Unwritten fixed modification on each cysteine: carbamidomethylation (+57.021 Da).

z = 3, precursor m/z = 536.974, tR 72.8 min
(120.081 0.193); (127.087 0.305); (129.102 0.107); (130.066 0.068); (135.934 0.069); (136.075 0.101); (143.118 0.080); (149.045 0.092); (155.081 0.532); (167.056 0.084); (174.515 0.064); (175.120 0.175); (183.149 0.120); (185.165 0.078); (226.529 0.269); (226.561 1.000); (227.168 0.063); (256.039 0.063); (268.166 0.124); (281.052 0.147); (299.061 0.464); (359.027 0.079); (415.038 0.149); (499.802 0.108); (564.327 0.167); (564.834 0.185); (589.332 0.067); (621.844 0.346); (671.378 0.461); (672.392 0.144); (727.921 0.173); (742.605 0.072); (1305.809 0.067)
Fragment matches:
m/z 127.087: a(2)
m/z 155.081: b(2)
m/z 175.120: y(1)
m/z 268.166: b(3)
m/z 499.802: y(9)(2+)
m/z 564.327: y(10)(2+)
m/z 564.834: y(10)(2+) M+1
m/z 621.844: y(11)(2+)
m/z 671.378: y(12)(2+)
m/z 727.921: y(13)(2+)
Interpretation: GPIVDEGALVDVLRR
Confidence: very likely, 90%
Competing matches: -
Modifications: none | Monoisotopic mass: 1607.8995 Da | Bonds covered: 6 of 14 | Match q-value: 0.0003 | From protein: D-isomer specific 2-hydroxyacid dehydrogenase NAD-binding domain-containing protein (FOMPIDRAFT_51222, S8EL00) | Residues the ladder does not order: G1-P2, G7-R14

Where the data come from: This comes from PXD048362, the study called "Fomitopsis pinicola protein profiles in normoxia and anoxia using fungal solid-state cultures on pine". The sample was taken from Fomitopsis pinicola. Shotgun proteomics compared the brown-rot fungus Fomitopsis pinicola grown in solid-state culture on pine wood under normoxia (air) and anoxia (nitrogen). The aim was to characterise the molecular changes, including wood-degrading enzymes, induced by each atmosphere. Enzyme used for proteolysis: trypsin. Instrument of acquisition: Orbitrap Exploris 480.